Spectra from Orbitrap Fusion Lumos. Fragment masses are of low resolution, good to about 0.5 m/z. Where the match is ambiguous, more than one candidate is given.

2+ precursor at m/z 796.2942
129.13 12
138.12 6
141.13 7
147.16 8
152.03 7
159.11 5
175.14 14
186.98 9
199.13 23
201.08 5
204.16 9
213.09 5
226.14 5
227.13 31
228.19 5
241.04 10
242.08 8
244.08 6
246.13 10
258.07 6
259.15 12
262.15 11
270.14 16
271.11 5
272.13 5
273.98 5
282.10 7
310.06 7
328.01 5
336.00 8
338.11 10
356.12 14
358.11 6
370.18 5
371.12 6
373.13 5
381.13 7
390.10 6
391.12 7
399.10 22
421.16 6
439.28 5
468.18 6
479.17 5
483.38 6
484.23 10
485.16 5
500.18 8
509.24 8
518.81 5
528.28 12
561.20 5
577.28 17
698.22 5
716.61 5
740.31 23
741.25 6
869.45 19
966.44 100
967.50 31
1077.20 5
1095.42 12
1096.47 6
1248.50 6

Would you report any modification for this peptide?
Yes. Modification(s): phosphorylation on S2.

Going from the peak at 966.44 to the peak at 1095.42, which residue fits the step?
Gap 128.98: glutamate (E), residue mass 129.04.

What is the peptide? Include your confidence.
  AS[Phospho]EEEPEYGEESR (prob. 0.99)

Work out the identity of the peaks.
b(2)-H3PO4 at 141.13, y(1) at 175.14, y(2)-H2O at 244.08, y(2) at 262.15, b(3)-H3PO4 at 270.14, y(3)-H2O at 373.13, y(3) at 391.12, b(4)-H3PO4 at 399.10, b(4)-H2O at 479.17, b(5)-H3PO4 at 528.28, y(5) at 577.28, y(6) at 740.31, y(6) isotope at 741.25, y(7) at 869.45, y(8) at 966.44, y(8) isotope at 967.50, y(9) at 1095.42, y(9) isotope at 1096.47

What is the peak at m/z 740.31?
Peak m/z 740.31 -> y(6): the last 6 residues (YGEESR), charge 1+.

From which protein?
Secretogranin-1 (Chgb, P16014), residues 341 to 353.